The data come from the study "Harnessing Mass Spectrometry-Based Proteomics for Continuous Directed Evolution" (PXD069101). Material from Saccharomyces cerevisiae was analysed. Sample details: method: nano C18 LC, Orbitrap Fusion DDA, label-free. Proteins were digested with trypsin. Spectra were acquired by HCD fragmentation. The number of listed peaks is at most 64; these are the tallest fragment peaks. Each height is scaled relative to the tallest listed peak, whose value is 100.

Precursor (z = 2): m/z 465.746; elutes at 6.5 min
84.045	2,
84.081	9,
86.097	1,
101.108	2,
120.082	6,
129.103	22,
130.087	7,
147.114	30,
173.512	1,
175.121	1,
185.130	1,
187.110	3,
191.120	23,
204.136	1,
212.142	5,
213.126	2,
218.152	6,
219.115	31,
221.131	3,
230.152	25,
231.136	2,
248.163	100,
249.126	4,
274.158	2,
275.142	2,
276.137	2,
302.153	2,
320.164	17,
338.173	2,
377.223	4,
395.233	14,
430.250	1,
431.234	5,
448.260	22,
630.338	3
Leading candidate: NSVAQQQR
Chance of being right: 90%
Molecular formula: C36H63N15O14 | Theoretical neutral mass: 929.4679 Da | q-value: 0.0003 | Stretches of unproven order: N1-V3, A4-Q5
Assigned peaks: imm(Q-NH3) 84.045; y1 175.121; y3 431.234; y5 630.338